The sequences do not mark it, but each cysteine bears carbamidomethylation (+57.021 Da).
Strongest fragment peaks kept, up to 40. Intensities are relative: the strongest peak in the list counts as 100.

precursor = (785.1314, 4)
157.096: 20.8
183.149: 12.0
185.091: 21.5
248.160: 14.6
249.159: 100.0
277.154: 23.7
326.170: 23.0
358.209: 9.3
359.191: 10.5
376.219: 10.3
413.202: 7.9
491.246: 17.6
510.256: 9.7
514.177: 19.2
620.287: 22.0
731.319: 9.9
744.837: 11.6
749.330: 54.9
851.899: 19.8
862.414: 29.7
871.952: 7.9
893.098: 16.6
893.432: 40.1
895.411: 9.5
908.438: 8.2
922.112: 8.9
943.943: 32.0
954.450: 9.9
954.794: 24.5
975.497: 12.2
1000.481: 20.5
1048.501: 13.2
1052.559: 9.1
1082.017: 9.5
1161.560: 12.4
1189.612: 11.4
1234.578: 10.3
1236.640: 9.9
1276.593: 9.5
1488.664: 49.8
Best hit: YLPSPLDKEGIEGIHPDDADLLEEDQTK - 0.90
Mods: none | Monoisotopic mass: 3136.5088 Da | Error: -3.9 ppm | Backbone bonds with an ion: 13 of 27 | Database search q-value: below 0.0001 | Source protein: Elongation factor G (fusA, A5FMY3) | Precursor neutral mass: 3136.496 Da
Ions assigned:
157.096: 20.8 (int PS-28)
183.149: 12.0 (?)
185.091: 21.5 (int PS)
248.160: 14.6 (y2)
249.159: 100.0 (a2)
277.154: 23.7 (b2)
326.170: 23.0 (int PLD)
358.209: 9.3 (y3-18)
359.191: 10.5 (y3-17)
376.219: 10.3 (y3)
413.202: 7.9 (int SPLD)
491.246: 17.6 (y4)
510.256: 9.7 (int PSPLD)
514.177: 19.2 (int PDDAD)
620.287: 22.0 (y5)
731.319: 9.9 (y6-18)
744.837: 11.6 (y13^2)
749.330: 54.9 (y6)
851.899: 19.8 (?)
862.414: 29.7 (y7)
871.952: 7.9 (?)
893.098: 16.6 (y24^3)
893.432: 40.1 (y24^3 iso1)
895.411: 9.5 (?)
908.438: 8.2 (?)
922.112: 8.9 (y25^3)
943.943: 32.0 (?)
954.450: 9.9 (?)
954.794: 24.5 (?)
975.497: 12.2 (y8)
1000.481: 20.5 (?)
1048.501: 13.2 (?)
1052.559: 9.1 (?)
1082.017: 9.5 (b20^2)
1161.560: 12.4 (y10)
1189.612: 11.4 (?)
1234.578: 10.3 (?)
1236.640: 9.9 (?)
1276.593: 9.5 (y11)
1488.664: 49.8 (y13)

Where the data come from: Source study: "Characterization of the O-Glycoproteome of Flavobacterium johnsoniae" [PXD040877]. Species: Flavobacterium johnsoniae UW101. Experimental condition: strain: UW101; extract: SDS-PAGE gel bands, trypsin digest. Digestion enzyme: trypsin. These spectra were measured on Orbitrap Fusion Lumos.